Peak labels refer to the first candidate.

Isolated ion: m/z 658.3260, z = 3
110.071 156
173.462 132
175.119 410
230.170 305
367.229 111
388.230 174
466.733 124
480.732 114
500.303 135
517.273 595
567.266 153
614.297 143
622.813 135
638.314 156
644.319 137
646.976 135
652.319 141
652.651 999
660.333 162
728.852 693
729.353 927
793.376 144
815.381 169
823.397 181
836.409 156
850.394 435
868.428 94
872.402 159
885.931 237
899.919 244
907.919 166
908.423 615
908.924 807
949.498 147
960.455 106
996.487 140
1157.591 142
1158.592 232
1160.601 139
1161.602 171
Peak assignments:
175.119,y1 +R
388.230,y3 +NV
517.273,y4 +E
729.353,y6 +PD
815.381,y13++
500.303,b3 +[TMT6plex]-NGV
660.333,b4 +C[Carbamidomethyl]
823.397,b5 +Y
960.455,b6 +H
480.732,b6++
622.813,b8++ +QR
728.852,b10++ +PD
793.376,b11++ +E
850.394,b12++ +N
868.428,y7-NH3
996.487,y8-NH3
652.319,precursor-H2O+++
652.651,precursor-NH3+++
110.071,immonium H
230.170,cleaved tag
Candidate: [TMT6plex]-NGVC[Carbamidomethyl]YHQRPDENVR (confidence 0.99)
Modified residues: a TMT 6/10/11-plex tag on the N-terminus and carbamidomethylation on C4
Formula: C79[13C]4H130N27[15N]O26S
Error: +1.3 ppm
Cleavages seen: 10 of 13
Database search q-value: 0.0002
Protein: Transmembrane protein 190 (TMEM190, Q8WZ59)
Protein positions: 64-77
Measured neutral mass: 1971.956 Da
Residues whose order the peaks leave open: G2-V3, Q7-R8, P9-D10

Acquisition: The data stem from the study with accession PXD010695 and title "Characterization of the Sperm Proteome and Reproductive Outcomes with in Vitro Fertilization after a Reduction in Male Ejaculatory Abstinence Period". The material is from Homo sapiens. Cleaved with trypsin. Mass spectrometer Orbitrap Fusion, fragmentation HCD.